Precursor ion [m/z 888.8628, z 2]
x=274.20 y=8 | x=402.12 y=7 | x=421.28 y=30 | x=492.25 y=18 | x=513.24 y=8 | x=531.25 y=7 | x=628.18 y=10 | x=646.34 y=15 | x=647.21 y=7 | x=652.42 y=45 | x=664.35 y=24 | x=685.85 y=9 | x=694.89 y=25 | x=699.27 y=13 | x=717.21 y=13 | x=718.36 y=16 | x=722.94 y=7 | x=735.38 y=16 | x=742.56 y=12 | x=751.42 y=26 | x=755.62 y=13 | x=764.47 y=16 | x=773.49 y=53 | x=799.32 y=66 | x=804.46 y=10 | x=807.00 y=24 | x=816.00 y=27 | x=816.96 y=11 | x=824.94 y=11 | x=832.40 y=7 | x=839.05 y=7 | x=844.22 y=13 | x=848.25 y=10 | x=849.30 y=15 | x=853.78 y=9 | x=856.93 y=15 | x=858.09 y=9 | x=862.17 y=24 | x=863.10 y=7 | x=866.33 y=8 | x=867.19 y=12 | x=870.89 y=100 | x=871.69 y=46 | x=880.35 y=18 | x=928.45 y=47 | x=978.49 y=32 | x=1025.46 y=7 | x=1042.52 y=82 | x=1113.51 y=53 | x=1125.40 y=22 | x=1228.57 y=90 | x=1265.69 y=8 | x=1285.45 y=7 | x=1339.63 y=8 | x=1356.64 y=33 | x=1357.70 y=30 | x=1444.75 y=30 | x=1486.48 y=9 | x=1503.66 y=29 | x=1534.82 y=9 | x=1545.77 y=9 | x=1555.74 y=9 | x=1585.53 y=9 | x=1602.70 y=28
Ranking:
  (cam)-SSTSEDANEM(ox)C(cam)AFVR - favoured, 75%
Measured neutral mass: 1775.711 Da
Fragment matches: y2 (274.20), y3 (421.28), y4 (492.25), y5 (652.42), y6 (799.32), y7 (928.45), y8 (1042.52), y9 (1113.51), y10 (1228.57), y12 (1444.75), y12++ (722.94), y13 (1545.77), y13++ (773.49), b6 (664.35), b7 (735.38), b8 (849.30), b9 (978.49), b10 (1125.40), b11 (1285.45), b12 (1356.64), b13 (1503.66), b14 (1602.70), y8-NH3 (1025.46), y11-H2O (1339.63), y13-H2O++ (764.47), b4-H2O (402.12), b5-H2O (531.25), b6-H2O (646.34), b8-NH3 (832.40), b6-H2O iso1 (647.21)

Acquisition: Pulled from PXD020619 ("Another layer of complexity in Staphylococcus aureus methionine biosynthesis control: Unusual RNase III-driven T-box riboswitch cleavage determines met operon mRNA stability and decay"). This sample is of Staphylococcus aureus subsp. aureus str. Newman origin. Conditions of this sample: strain: Newman; material: cells; medium: chemically defined medium without methionine; treatment: methionine addition after methionine deprivation; dose: 10 mM methionine; time: 60 min after methionine addition; method: Orbitrap Elite, label-free. The proteins were cleaved with trypsin. Spectra were acquired by CID fragmentation. Fragments were measured at unit resolution, so match them within 0.5 m/z.